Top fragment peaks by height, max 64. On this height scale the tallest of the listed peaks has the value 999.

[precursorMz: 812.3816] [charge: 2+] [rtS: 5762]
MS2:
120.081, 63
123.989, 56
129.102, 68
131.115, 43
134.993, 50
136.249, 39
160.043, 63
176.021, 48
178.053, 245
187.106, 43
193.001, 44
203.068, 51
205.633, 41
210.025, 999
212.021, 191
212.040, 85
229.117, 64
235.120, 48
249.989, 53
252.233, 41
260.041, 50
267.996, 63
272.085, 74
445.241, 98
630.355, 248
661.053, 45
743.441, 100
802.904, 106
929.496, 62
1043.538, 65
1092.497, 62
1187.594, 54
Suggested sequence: DSSFSGNADLPGTLSR
P(correct): 0.90
Precursor error: -3.1 ppm
Explained intensity: 21%
Bond coverage: 6 of 15
Observed mass: 1622.749 Da
Peaks accounted for: y6 630.36; y7 743.44; y9 929.50; y10 1043.54; y12 1187.59; b2 203.07; b3-H2O 272.09; imm F 120.08

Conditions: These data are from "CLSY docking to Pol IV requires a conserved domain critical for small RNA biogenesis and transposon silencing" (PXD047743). Source organism: Arabidopsis thaliana. Sample conditions: material: flowers, immunoprecipitated. Digestion protease: trypsin. The measurements were made on Q Exactive.